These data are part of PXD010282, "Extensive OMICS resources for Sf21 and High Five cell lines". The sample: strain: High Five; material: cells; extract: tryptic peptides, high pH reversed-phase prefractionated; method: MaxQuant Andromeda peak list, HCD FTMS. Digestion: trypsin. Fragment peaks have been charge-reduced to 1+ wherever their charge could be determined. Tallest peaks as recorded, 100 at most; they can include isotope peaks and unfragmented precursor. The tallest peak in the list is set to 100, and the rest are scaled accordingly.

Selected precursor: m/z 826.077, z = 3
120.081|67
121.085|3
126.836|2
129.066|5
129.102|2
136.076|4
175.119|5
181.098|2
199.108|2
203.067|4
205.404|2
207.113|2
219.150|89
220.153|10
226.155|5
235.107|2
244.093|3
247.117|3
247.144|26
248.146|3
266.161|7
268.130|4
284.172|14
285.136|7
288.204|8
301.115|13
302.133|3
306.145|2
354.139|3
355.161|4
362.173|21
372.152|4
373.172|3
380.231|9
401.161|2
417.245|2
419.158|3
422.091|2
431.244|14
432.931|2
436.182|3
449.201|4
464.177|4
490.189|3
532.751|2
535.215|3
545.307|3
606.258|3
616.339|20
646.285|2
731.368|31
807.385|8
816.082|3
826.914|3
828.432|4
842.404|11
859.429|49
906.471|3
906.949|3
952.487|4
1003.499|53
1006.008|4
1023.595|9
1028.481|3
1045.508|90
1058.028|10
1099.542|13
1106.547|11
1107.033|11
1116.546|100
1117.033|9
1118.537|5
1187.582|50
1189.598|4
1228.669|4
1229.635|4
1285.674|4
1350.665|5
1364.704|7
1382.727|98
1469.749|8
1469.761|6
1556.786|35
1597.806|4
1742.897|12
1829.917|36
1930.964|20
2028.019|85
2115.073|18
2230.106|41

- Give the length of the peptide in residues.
  Residues: 23.

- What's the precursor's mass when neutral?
  M = (m/z − 1.00728) × 3 = 2475.209 Da.

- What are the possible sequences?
  FVDSPTSSVSSPGPKPVNFDFHK
Estimated confidence: very high, 99%

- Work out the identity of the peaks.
    284.172 y2
  431.244 y3
  807.385 y6
  1003.499 y8
  1228.669 y10
  1285.674 y11
  1382.727 y12
  1469.749 y13
  1556.786 y14
  828.432 y15 2+
  1742.897 y16
  1829.917 y17
  2028.019 y19
  2115.073 y20
  1058.028 y20 2+
  2230.106 y21
  247.144 b2
  362.173 b3
  449.201 b4
  1930.964 b19
  129.102 y1-H2O
  266.161 y2-H2O
  1364.704 y12-H2O
  906.471 y17-H2O 2+
  906.949 y17-NH3 2+
  1006.008 y19-NH3 2+
  1106.547 y21-H2O 2+
  1107.033 y21-NH3 2+
  219.150 a2
  181.098 PT-H2O internal
  199.108 PT internal
  203.067 DS internal
  226.155 PK internal
  285.136 FH internal
  302.133 VDS internal
  373.172 SPTS internal
  380.231 PGPK internal
  120.081 Imm-F
  121.085 Imm-F 13C
  220.153 a2 13C
  248.146 b2 13C

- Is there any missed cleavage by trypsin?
  Zero.

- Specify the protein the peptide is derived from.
  RalBP1-associated Eps domain-containing protein 1 (LOC118272243, A0A9R0D8J5, Spodoptera frugiperda), residues 430 to 452 (shared; other genes: 2).